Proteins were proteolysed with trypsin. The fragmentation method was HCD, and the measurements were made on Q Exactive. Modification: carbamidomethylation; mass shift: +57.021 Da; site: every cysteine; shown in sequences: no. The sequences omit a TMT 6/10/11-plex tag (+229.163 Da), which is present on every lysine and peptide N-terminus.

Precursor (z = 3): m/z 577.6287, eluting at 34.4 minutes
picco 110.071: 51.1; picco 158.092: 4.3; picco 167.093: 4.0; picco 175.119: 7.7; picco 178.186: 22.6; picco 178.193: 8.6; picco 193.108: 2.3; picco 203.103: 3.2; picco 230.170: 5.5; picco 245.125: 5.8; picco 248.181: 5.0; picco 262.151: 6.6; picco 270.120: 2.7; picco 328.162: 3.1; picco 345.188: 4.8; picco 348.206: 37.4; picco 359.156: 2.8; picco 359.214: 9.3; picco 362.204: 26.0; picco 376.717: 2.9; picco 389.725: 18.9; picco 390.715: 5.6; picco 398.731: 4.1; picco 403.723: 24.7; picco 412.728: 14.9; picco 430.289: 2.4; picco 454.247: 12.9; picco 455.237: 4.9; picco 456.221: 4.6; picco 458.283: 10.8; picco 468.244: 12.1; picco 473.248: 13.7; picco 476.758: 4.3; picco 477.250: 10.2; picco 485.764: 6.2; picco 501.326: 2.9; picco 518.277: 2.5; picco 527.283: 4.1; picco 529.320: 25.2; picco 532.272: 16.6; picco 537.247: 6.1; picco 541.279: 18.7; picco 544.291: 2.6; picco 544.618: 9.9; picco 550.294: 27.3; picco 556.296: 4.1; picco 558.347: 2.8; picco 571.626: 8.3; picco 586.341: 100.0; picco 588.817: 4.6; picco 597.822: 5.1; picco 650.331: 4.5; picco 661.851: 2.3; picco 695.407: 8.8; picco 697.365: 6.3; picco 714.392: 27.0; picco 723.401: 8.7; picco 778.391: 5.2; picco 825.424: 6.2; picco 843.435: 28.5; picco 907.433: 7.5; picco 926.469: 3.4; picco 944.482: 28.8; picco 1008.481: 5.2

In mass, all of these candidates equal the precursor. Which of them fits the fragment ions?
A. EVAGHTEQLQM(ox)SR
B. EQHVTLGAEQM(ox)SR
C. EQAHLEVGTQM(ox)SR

A
b and y ions that find a matching peak: 18 for A, 11 for B and 6 for C.

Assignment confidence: 0.99
Peak labels:
y1 175.119
y2 262.151
y4 537.247
y5 650.331
y6 778.391
y7 907.433
y8 1008.481
b1 359.214
b2 458.283
b3 529.320
b4 586.341
b5 723.401
b5 2+ 362.204
b6 2+ 412.728
b7 2+ 477.250
b8 2+ 541.279
b9 2+ 597.822
b10 2+ 661.851
y1-NH3 158.092
y2-NH3 245.125
y3-CH4SO 345.188
y4-CH4SO 473.248
y6-CH4SO 714.392
y7-CH4SO 843.435
y8-CH4SO 944.482
b6-H2O 2+ 403.723
b7-H2O 2+ 468.244
b8-H2O 2+ 532.272
b9-H2O 2+ 588.817
a2 430.289
a3 501.326
a4 558.347
a5 695.407
prec-CH4SO 3+ 556.296
prec-H2O 3+ 571.626
TEQ internal 359.156
H immonium 110.071
intact tag 230.170